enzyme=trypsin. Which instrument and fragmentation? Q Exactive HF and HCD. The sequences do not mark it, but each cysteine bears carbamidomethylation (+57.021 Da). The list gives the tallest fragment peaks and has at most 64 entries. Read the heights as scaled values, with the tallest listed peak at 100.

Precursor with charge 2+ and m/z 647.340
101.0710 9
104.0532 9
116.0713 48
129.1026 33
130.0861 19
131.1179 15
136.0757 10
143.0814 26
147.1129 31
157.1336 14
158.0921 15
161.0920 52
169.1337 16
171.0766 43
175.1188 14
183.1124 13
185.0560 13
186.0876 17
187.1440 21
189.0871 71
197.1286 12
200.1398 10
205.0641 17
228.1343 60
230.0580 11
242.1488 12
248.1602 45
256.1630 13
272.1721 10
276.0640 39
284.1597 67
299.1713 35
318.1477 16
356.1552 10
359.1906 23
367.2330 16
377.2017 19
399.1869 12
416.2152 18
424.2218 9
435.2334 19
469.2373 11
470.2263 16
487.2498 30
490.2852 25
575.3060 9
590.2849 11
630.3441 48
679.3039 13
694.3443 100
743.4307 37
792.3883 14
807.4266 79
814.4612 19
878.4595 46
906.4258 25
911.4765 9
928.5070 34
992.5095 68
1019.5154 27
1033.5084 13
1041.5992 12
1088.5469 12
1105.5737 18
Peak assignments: 147.1129 y1 +K; 248.1602 y2 +T; 377.2017 y3 +E; 490.2852 y4 +I; 694.3443 y6 +GM(ox); 807.4266 y7 +L; 878.4595 y8 +A; 992.5095 y9 +N; 189.0871 b2 +ST; 416.2152 b4 +LN; 487.2498 b5 +A; 129.1026 y1-H2O; 130.0861 y1-NH3; 359.1906 y3-H2O; 630.3441 y6-CH4SO; 743.4307 y7-CH4SO; 814.4612 y8-CH4SO; 928.5070 y9-CH4SO; 1041.5992 y10-CH4SO; 171.0766 b2-H2O; 284.1597 b3-H2O; 399.1869 b4-NH3; 469.2373 b5-H2O; 470.2263 b5-NH3; 161.0920 a2; 158.0921 int NA-CO; 186.0876 int NA; 200.1398 int LN-CO; 205.0641 int GM(ox); 228.1343 int LN; 242.1488 int ALG; 299.1713 int LNA; 318.1477 int LGM(ox); 104.0532 imm(M)
Possible identities:
- STLNALGM(ox)IETK, confident, 99%
Modified residues: oxidation on M8 | Calculated mass: 1292.6646 Da | Cleavages seen: 9 of 11 | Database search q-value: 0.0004 | Observed mass: 1292.665 Da | Stretches of unproven order: S1-T2, G7-M8
Likely co-fragmented peptide: CDINLEDYPR [z=2] - 175.1188 y1; 272.1721 y2; 276.0640 b2; 435.2334 y3; 679.3039 y5; 792.3883 y6; 906.4258 y7; 1019.5154 y8